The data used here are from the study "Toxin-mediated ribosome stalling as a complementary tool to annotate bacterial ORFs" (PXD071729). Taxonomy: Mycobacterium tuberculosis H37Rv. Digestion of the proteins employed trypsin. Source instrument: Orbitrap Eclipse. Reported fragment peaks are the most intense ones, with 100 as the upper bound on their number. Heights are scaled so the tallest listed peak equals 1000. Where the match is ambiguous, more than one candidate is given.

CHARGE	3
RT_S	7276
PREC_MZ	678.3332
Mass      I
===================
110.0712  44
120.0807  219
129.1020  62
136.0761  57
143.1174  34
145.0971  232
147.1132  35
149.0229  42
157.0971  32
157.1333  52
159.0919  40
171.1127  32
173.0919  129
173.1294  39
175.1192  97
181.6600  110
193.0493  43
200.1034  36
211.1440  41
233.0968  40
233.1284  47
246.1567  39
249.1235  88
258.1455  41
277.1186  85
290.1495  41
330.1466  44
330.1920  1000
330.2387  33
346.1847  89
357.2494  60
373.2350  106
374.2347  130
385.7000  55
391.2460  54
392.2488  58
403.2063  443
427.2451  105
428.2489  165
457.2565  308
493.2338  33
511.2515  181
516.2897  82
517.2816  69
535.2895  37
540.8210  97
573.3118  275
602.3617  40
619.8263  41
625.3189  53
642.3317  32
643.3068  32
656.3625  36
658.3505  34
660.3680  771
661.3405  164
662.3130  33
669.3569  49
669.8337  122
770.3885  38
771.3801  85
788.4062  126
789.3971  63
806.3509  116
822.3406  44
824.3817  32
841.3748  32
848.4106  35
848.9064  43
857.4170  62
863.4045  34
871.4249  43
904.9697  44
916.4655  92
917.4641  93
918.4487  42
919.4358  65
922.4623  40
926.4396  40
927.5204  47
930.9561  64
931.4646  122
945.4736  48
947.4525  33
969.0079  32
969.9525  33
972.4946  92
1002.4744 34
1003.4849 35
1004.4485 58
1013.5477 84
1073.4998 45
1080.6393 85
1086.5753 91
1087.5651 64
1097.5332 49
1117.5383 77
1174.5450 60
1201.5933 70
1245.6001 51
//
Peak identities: 403.2063 -> y5, 573.3118 -> y7, 145.0971 -> a2, 120.0807 -> immonium F, 173.0919 -> b2, 788.4062 -> y9, 931.4646 -> y19++ 13C, 669.8337 -> y15++, 175.1192 -> y1, 917.4641 -> y11 13C, 916.4655 -> y11, 1086.5753 -> y13, 346.1847 -> y4, 771.3801 -> y9-NH3, 516.2897 -> y6, 1117.5383 -> b10, 1201.5933 -> y14, 930.9561 -> y19++, 857.4170 -> y18++, 1174.5450 -> b11, 1004.4485 -> b9, 385.7000 -> y9-H2O++, 1245.6001 -> b12, 110.0712 -> immonium H, 848.9064 -> y18-NH3++, 258.1455 -> internal SGI, 770.3885 -> y9-H2O, 848.4106 -> y18-H2O++, 643.3068 -> y8-NH3, 642.3317 -> y8-H2O
Candidates:
1. TAFEFVHDGLGAQSGIGGGGR (99%)
Intensity explained: 34%
Protein match: Histidine--tRNA ligase (hisS, P9WFV5)
Residues: 267-287
Neutral mass: 2031.978 Da
Order taken from the database: T1-A2, E4-V6, Q13-S14